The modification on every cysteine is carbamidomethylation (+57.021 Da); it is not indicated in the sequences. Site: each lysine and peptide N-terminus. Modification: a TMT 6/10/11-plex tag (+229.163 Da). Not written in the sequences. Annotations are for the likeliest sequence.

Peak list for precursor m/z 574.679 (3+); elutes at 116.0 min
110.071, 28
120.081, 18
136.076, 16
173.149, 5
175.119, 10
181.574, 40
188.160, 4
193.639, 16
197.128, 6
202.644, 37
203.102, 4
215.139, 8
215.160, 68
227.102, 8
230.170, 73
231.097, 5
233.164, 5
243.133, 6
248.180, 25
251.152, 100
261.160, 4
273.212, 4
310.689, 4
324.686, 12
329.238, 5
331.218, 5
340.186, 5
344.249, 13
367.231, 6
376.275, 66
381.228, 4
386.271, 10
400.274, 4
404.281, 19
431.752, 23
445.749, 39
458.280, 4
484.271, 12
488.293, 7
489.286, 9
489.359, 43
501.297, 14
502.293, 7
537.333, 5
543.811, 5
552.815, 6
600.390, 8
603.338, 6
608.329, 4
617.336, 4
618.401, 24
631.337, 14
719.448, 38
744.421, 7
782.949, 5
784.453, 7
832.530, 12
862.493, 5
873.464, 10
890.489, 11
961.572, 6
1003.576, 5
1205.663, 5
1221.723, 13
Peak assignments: 120.081 = Imm-F, 193.639 = b1++, 197.128 = internal-LT-H2O, 203.102 = internal-TE-CO, 215.139 = internal-LT, 230.170 = whole tag, 231.097 = internal-TE, 233.164 = internal-FL-CO, 243.133 = internal-LE, 251.152 = b2++, 261.160 = internal-FL, 324.686 = b3++, 376.275 = y1, 381.228 = b4++, 386.271 = b1, 445.749 = b5++, 484.271 = b2-NH3, 489.359 = y2, 501.297 = b2, 502.293 = b6++, 543.811 = b7-H2O++, 552.815 = b7++, 600.390 = y3-H2O, 608.329 = b8-H2O++, 617.336 = b8++, 618.401 = y3, 631.337 = b3-NH3, 719.448 = y4, 744.421 = b4-NH3, 832.530 = y5, 862.493 = a5, 873.464 = b5-NH3, 890.489 = b5, 961.572 = y6, 1003.576 = b6, 1221.723 = y8
Assignment: RN[Deamidated]FLELTELK
How sure: very strong
PTMs: deamidation on N2 | Elemental formula: C73[13C]8H134N16[15N]2O22 | Theoretical neutral mass: 1721.0129 Da | Explained intensity: 62% | Backbone bonds with an ion: 9 of 9 | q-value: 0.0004 | Protein: V-type proton ATPase 116 kDa subunit a 1 (Atp6v0a1, Q9Z1G4) | Taxon: Mus musculus | Measured neutral mass: 1721.015 Da

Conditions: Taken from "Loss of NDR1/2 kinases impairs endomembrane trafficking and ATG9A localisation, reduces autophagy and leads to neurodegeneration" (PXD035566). The specimen is from Mus musculus. Experimental condition: strain: C57BL/6J background; material: hippocampus; time: postnatal day 20; extract: total proteome (phospho-enrichment flow-through), high-pH reversed-phase fraction; tmt mix: 5 control and 5 Ndr1/2 double knockout hippocampi; fraction: high-pH fraction 4. Proteins were cut into peptides with trypsin. Fragmentation by HCD; spectra measured on Orbitrap Eclipse.